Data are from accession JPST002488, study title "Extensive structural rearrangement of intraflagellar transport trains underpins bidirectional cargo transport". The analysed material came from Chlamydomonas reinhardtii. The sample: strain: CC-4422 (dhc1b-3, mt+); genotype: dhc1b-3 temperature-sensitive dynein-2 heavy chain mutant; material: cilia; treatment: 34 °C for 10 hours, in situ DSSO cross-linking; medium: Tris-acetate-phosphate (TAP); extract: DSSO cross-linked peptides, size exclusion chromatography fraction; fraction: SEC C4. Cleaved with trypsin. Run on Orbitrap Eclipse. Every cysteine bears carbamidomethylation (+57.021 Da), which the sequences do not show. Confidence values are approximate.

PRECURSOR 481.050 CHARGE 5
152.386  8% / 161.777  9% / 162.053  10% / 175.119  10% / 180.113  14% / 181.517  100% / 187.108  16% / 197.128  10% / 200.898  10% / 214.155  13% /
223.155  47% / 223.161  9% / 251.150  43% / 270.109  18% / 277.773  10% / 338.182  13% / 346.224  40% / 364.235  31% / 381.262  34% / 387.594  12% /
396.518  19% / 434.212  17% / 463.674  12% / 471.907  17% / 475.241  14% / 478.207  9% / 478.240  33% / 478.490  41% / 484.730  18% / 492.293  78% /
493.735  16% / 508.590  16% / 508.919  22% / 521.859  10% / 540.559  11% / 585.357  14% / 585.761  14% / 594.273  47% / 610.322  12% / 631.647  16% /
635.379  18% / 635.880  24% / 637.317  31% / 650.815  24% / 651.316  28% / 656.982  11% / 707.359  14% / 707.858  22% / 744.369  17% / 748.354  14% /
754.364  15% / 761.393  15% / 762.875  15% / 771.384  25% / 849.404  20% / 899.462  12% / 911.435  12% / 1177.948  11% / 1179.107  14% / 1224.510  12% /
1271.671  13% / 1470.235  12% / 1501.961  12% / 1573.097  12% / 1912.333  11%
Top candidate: HILQPGDVQLLSNHTCLHYR, probability 0.99
Mods: only the fixed ones
Share of listed intensity explained: 52%
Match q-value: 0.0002
Measured neutral mass: 2400.214 Da
Peak assignments: 492.293 [b4], 594.273 [y9^2], 223.155 [a2], 251.150 [b2], 346.224 [b3-H2O], 364.235 [b3], 637.317 [y16^3], 651.316 [y10^2 13C], 771.384 [y12^2], 650.815 [y10^2], 707.858 [y11^2 13C], 849.404 [y6], 396.518 [y9^3], 484.730 [y7-H2O^2], 270.109 [int. PGD], 471.907 [y11^3], 434.212 [y10^3], 744.369 [b7-NH3], 493.735 [y7^2], 762.875 [y12-NH3^2], 761.393 [b7], 748.354 [y5], 585.761 [y9-NH3^2], 475.241 [y3], 707.359 [y11^2], 338.182 [y2], 610.322 [int. PGDVQL], 175.119 [y1]